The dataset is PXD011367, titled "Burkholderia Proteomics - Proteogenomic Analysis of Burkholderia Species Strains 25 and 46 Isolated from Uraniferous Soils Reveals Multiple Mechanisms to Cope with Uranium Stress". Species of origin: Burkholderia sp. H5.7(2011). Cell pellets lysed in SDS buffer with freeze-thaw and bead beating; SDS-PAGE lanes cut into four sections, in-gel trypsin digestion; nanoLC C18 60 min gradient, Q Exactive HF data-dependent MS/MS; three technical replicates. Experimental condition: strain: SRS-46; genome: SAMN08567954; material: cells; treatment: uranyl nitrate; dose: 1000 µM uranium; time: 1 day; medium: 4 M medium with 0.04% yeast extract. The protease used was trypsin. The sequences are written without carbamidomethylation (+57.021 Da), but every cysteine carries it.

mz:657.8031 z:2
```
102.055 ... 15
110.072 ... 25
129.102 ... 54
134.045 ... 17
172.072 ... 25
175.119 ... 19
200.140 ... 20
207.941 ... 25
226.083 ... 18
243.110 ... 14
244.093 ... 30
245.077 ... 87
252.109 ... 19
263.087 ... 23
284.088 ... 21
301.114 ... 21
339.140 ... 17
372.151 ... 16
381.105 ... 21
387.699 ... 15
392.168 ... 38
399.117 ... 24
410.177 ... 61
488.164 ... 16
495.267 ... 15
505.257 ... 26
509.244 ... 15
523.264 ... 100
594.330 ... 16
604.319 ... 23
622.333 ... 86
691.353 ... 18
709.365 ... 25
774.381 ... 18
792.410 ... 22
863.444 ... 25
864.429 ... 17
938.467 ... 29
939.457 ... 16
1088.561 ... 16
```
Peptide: GGHSAIVSTAGNED
Confidence in the match: very high, 99%
Mods: none
Calculated monoisotopic mass: 1313.5848 Da
Precursor mass error: +5.2 ppm
Matched intensity: 71%
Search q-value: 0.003
Precursor neutral mass: 1313.592 Da
Termini: one end was not made by the enzyme
Assigned peaks: immonium E 102.055 | immonium H 110.072 | y(1) 134.045 | int. GN 172.072 | int. NE-H2O 226.083 | int. AGN 243.110 | int. NE 244.093 | y(2)-H2O 245.077 | b(3) 252.109 | y(2) 263.087 | int. GNE 301.114 | b(4) 339.140 | int. AGNE 372.151 | b(5)-H2O 392.168 | b(5) 410.177 | y(5)-NH3 488.164 | a(6) 495.267 | b(6)-H2O 505.257 | b(6) 523.264 | b(7)-H2O 604.319 | b(7) 622.333 | b(8)-H2O 691.353 | b(8) 709.365 | b(10)-H2O 863.444 | b(11) 938.467